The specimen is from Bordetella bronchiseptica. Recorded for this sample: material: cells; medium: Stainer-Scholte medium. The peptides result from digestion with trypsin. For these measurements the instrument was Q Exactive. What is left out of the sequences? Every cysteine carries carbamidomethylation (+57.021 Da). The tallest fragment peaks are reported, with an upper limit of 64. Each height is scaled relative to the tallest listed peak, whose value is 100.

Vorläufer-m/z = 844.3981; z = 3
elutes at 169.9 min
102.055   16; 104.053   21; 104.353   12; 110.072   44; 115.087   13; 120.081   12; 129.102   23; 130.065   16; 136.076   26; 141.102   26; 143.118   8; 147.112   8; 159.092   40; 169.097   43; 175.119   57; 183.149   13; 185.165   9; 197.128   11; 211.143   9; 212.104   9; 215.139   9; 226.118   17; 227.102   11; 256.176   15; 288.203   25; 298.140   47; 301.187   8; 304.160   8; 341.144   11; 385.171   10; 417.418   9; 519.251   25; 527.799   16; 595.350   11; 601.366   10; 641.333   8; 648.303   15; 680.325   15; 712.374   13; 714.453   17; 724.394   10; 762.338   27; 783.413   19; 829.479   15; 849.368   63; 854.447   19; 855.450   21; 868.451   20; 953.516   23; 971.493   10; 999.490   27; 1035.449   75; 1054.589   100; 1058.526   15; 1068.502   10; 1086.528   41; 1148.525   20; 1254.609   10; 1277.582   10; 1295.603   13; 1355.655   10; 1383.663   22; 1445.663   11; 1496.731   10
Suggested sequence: RVPLEESGMSPAEIWSNESQER
Match probability: 99%
Mods: none | Calculated mass: 2530.1758 Da | Precursor mass error: -1.3 ppm | Bonds covered: 15 of 21 | Order not shown by the fragments: R1-V2, P3-E5, S7-G8, P11-A12, S19-Q20
Ions assigned: {"E immonium": 102.055, "M immonium": 104.053, "b2-NH3++": 120.081, "int PA-CO": 141.102, "W immonium": 159.092, "int PA": 169.097, "y1": 175.119, "int VP": 197.128, "b2": 256.176, "int PAE": 298.140, "y2": 304.160, "int SPAE": 385.171, "y4": 519.251, "b5": 595.350, "y5": 648.303, "b6": 724.394, "y6": 762.338, "y7": 849.368, "b8": 868.451, "a9": 971.493, "b9": 999.490, "y8": 1035.449, "a10": 1058.526, "b10-H2O": 1068.502, "b10": 1086.528, "y9": 1148.525, "b12": 1254.609, "y10": 1277.582, "a13": 1355.655, "b13": 1383.663, "y12": 1445.663, "b14": 1496.731}
Probable co-eluting peptide: LPNTHLVM[Oxidation]HGSSSVPQDLLAEIR (3+), giving b2 211.143, y2 288.203, y5 601.366, y6 714.453, y7 829.479, y9 1054.589